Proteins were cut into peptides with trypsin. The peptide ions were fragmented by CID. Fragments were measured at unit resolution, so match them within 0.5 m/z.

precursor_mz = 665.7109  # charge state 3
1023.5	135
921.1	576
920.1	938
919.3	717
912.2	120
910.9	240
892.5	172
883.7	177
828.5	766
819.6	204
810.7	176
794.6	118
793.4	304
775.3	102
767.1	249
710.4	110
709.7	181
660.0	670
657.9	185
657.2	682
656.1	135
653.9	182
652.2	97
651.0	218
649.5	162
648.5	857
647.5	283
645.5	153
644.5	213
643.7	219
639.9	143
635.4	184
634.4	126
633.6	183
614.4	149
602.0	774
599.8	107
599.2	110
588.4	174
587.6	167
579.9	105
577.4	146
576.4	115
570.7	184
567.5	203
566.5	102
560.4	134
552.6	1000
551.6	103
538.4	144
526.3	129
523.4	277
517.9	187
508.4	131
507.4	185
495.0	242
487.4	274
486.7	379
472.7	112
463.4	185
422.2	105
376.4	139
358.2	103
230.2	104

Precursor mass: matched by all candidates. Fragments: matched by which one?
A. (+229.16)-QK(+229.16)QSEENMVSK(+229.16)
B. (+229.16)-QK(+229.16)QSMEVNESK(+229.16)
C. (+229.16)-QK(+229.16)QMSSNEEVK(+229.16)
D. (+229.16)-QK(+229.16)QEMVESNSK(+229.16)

D fits best. Matches among the b and y ions: 9 for A, 9 for B, 7 for C and 16 for D.

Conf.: secure, 99%
Fragment ions: 376.4 y1+, 463.4 y2+, 486.7 b4++, 552.6 b5++, 577.4 y3+, 602.0 b6++, 660.0 p-H2O+++, 767.1 b9++, 793.4 y5+, 794.6 y5+ M+1, 810.7 b10++ or y10-H2O++, 819.6 y10++, 892.5 y6+, 1023.5 y7+